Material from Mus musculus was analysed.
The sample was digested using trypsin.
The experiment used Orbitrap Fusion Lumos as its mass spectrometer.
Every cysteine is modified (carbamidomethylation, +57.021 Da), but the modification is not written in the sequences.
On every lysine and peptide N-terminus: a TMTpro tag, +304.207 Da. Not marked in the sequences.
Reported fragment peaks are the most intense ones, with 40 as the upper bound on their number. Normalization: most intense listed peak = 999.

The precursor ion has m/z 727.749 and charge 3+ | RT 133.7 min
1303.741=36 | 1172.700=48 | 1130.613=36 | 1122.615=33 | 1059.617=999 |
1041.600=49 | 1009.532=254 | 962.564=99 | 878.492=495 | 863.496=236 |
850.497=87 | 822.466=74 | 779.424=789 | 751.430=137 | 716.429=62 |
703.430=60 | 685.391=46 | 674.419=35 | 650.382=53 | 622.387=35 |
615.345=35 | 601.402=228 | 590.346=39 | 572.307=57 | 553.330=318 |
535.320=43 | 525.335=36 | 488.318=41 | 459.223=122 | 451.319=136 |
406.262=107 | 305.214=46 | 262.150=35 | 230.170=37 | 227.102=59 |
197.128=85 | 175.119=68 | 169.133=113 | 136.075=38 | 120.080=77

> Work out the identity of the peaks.
175.119 = y1 +R, 262.150 = y2 +S, 488.318 = y4 +LL, 601.402 = y5 +I, 716.429 = y6 +D, 863.496 = y7 +F, 962.564 = y8 +V, 1059.617 = y9 +P, 1172.700 = y10 +I, 1303.741 = y11 +M, 406.262 = b1 +T, 553.330 = b2 +F, 650.382 = b3 +P, 779.424 = b4 +E, 878.492 = b5 +V, 1009.532 = b6 +M, 1122.615 = b7 +I, 1041.600 = y9-H2O, 535.320 = b2-H2O, 525.335 = a2, 622.387 = a3, 751.430 = a4, 850.497 = a5, 169.133 = int PV-CO, 197.128 = int PV, 227.102 = int PE, 459.223 = int PVFD, 572.307 = int PVFDI, 685.391 = int PVFDIL, 120.080 = immonium F, 305.214 = intact tag

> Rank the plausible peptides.
TFPEVMIPVFDILLSR (secure, 99%)

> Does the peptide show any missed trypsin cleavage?
No.

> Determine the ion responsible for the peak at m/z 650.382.
The annotation at m/z 650.382 is b3, which stands for the first 3 residues (TFP), charge 1+.